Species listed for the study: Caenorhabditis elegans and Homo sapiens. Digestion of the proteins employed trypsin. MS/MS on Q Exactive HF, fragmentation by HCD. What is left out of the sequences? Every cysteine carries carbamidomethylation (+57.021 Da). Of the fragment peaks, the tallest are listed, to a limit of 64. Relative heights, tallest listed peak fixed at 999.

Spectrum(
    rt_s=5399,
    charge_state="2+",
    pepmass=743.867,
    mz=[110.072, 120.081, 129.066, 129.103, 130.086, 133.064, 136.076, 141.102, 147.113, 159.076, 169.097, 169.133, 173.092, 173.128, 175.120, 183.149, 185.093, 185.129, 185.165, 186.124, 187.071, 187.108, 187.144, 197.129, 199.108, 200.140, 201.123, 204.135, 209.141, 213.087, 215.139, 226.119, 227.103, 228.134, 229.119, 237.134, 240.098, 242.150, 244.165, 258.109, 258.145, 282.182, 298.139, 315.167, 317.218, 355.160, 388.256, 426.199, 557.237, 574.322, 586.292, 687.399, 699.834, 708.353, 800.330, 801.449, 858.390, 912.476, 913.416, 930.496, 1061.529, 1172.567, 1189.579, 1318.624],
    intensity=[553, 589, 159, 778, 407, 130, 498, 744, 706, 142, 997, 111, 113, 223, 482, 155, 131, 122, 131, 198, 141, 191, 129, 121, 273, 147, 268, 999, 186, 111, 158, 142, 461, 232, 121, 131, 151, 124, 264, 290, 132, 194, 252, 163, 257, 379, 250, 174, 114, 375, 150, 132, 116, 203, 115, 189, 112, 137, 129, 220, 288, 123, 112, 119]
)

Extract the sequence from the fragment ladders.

Neutral mass 1485.719 Da (precursor m/z 743.867, 2+).

y ladder as read from the C-terminus, with water plus a proton (19.018) as the base:
y1 147.113: +128.095 = K
y2 204.135: +57.022 = G
y3 317.218: +113.083 = L/I
y4 388.256: +71.038 = A
y(n) 574.322: +186.066 = maybe W, or A + D, or E + G; order not shown
y(n) 687.399: +113.077 = L/I
y(n) 801.449: +114.050 = N
y(n) 930.496: +129.047 = E
y(n) 1061.529: +131.033 = M
y(n) 1189.579: +128.050 = Q
y(n) 1318.624: +129.045 = E
Mass difference, last y ion to MH+: 168.10 = maybe A + P; order not shown

b series, N-terminal end first, starting from the mass of a proton (1.007):
b2 169.097: +168.090 = maybe A + P; order not shown
b3 298.139: +129.042 = E
b4 426.199: +128.060 = Q
b5 557.237: +131.038 = M
b7 800.330: +243.093 = maybe D + Q, or E + N, or G + W; order not shown
b8 913.416: +113.086 = L/I

Reading, N- to C-terminus: [168.090]EQMENL[186.066]ALGK (unresolved stretches are given as masses). L is written for L/I.

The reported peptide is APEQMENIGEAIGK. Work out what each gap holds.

168.090: AP, 168.090 by calculation
186.066: GE, 186.064 by calculation
The peptide's calculated mass is 1485.713 Da.

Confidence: high, 99%
Fragment assignments: y1-H2O 129.103; y1-NH3 130.086; a2 141.102; y1 147.113; internal-GE-CO 159.076; b2 169.097; internal-AI 185.129; y2-H2O 186.124; internal-GE 187.071; y2-NH3 187.108; internal-PE-CO 199.108; internal-NI-CO 200.140; y2 204.135; internal-PE 227.103; internal-NI 228.134; internal-EQ-H2O 240.098; internal-AIG 242.150; internal-EQ 258.109; b3 298.139; y3 317.218; internal-PEQ 355.160; y4 388.256; b4 426.199; b5 557.237; y6 574.322; y11-H2O 2+ 586.292; y7 687.399; y13-NH3 2+ 699.834; y13 2+ 708.353; b7 800.330; y8 801.449; y9-H2O 912.476; b8 913.416; y9 930.496; y10 1061.529; y11-NH3 1172.567; y11 1189.579; y12 1318.624